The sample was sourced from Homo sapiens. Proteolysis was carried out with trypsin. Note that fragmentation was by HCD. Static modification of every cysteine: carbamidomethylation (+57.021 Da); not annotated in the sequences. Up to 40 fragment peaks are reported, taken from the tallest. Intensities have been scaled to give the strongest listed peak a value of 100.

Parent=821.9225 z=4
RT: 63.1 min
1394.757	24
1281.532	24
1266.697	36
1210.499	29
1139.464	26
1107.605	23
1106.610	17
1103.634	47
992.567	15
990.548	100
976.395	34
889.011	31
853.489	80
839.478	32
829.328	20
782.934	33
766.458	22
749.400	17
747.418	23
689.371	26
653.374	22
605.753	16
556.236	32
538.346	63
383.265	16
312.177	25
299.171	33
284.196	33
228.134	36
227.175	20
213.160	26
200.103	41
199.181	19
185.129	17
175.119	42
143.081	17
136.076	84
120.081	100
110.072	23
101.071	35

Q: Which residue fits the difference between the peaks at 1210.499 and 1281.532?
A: The observed gap, 71.033, agrees with the residue mass of alanine (A), 71.037.

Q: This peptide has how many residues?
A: 28 residues.

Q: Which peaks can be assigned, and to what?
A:
imm. F 120.081
y8 990.548
imm. Y 136.076
y7 853.489
y4 538.346
y9 1103.634
y1 175.119
AQ internal 200.103
y10 1266.697
QV internal 228.134
imm. Q 101.071
b8 976.395
AQV internal 299.171
y13 2+ 782.934
VLA internal 284.196
y14 2+ 839.478
y15 2+ 889.011
b10 1210.499
VL internal 213.160
b9 1139.464
y11-NH3 2+ 689.371
y2 312.177
y11 1394.757
b11 1281.532
y12 2+ 747.418
imm. H 110.072
y6 766.458
y5 653.374
LI internal 227.175
b7 829.328
LI-CO internal 199.181
LA internal 185.129
AA internal 143.081
VVLA internal 383.265
b10 2+ 605.753

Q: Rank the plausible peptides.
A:
- FSEPHACFYAAQVVLAVQYLHSLDLIHR 99%